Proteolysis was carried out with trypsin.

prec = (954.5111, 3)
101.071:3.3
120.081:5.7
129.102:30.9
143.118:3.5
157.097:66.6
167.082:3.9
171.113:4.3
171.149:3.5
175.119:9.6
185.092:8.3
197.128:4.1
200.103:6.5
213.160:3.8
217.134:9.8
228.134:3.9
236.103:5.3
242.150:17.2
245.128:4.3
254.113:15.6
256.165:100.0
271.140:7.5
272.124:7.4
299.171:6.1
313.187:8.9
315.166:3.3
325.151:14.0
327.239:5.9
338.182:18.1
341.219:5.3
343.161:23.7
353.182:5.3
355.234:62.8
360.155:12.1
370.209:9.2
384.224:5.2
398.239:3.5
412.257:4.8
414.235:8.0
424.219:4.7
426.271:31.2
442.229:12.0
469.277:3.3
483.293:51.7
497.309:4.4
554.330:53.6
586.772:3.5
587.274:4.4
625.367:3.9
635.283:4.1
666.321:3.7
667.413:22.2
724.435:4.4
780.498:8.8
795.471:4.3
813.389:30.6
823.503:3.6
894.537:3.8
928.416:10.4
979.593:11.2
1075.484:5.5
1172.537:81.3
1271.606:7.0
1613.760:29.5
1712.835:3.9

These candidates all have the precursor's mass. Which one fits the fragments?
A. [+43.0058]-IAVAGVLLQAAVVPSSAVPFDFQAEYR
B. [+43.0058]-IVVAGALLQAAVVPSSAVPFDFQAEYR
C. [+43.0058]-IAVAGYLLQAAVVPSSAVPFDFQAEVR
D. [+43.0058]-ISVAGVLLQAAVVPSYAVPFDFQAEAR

The answer is B.

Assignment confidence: 90%
Matched peaks:
101.071	Q immonium
120.081	F immonium
129.102	a1+
143.118	internal VA-CO
157.097	b1+
167.082	internal PS-H2O
171.113	internal VA
175.119	y1+
185.092	internal PS
197.128	internal VP
200.103	internal QA
217.134	internal PF-CO
228.134	internal VAG
242.150	internal LQ
245.128	internal PF
254.113	internal PSS-H2O
256.165	b2+
271.140	internal QAA
272.124	internal PSS
299.171	internal VAGA
313.187	internal LQA
325.151	y5-NH3++
327.239	a3+
338.182	y2+
341.219	internal AAVV
343.161	internal PSSA
355.234	b3+
360.155	internal PFD
370.209	internal QAAV
384.224	internal LQAA
426.271	b4+
442.229	internal PSSAV
483.293	b5+
554.330	b6+
586.772	y9++
587.274	y9++ 13C
635.283	internal PFDFQ
666.321	y5+
667.413	b7+
780.498	b8+
813.389	y6+
928.416	y7+
979.593	b10+
1075.484	y8+
1172.537	y9+
1271.606	y10+
1613.760	y14+
1712.835	y15+